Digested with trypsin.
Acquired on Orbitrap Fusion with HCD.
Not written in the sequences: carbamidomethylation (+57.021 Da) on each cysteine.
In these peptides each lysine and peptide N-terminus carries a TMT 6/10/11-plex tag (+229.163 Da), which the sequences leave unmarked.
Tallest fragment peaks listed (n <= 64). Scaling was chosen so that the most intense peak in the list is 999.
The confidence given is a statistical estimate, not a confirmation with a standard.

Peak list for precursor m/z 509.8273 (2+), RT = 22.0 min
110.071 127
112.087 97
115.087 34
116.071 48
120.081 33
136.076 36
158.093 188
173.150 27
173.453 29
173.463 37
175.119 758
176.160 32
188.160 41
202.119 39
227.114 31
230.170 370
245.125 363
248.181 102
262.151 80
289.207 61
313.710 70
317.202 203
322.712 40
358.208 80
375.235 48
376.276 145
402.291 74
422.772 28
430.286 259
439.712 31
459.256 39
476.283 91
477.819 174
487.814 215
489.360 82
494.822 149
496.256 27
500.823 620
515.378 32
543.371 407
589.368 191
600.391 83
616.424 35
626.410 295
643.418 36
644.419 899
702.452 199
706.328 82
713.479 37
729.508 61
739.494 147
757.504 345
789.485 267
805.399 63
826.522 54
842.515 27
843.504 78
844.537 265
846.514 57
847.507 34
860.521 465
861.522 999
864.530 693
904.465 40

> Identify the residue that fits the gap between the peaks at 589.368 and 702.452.
A gap of 113.084 fits leucine or isoleucine (L/I), residue mass 113.084.

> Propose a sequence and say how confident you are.
SILTISR, probability 99%

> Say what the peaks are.
imm R-17 at 112.087 | y1-17 at 158.093 | y1 at 175.119 | tag ion at 230.170 | y2-17 at 245.125 | y2 at 262.151 | a1 at 289.207 | b1 at 317.202 | y3-17 at 358.208 | y3 at 375.235 | a2 at 402.291 | b2 at 430.286 | y4-17 at 459.256 | y4 at 476.283 | prec-18^2 at 500.823 | a3 at 515.378 | b3 at 543.371 | y5 at 589.368 | a4 at 616.424 | b4-18 at 626.410 | b4 at 644.419 | y6 at 702.452 | a5 at 729.508 | b5-18 at 739.494 | b5 at 757.504 | b6-18 at 826.522 | b6 at 844.537